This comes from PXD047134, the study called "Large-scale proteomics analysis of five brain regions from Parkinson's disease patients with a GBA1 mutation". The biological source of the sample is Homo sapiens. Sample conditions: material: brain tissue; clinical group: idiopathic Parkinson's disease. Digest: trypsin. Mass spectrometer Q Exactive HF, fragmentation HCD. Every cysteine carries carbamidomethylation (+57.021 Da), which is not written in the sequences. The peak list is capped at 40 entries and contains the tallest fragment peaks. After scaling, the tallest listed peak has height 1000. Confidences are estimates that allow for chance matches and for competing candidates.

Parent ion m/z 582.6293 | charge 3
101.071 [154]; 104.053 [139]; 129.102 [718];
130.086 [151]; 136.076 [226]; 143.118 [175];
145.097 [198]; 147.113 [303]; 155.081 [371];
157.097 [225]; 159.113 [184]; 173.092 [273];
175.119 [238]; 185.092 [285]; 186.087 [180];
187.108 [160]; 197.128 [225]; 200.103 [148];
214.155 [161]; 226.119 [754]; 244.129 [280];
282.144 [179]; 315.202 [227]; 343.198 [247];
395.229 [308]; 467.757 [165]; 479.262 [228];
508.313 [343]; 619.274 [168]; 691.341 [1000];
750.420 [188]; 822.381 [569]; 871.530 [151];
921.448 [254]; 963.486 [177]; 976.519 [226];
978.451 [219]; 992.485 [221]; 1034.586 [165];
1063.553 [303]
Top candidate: QLGQVEIGSSKPDMEK, probability 90%
Modified residues: none | Molecular formula: C73H124N20O27S | Explained intensity: 24% | Backbone bonds with an ion: 4 of 15 | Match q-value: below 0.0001 | Protein: Membrane-associated guanylate kinase, WW and PDZ domain-containing protein 3 (MAGI3, Q5TCQ9) | Taxon: Homo sapiens | Observed mass: 1744.866 Da | Order not fixed by the main ion series: Q1-I7, S9-K11, P12-E15
Peak labels: {"129.102": "y1-H2O", "147.113": "y1", "921.448": "y8", "978.451": "y9", "750.420": "b7-H2O", "282.144": "b3-NH3", "619.274": "y5", "214.155": "a2", "101.071": "a1", "130.086": "y1-NH3", "104.053": "imm M"}
Probable second peptide in the scan: ATAVMPDGQFK, charge 2, m/z 582.79; its peaks: b2 173.092, b3 244.129, b4 343.198, y4 479.262, y6 691.341, y7 822.381, y9 992.485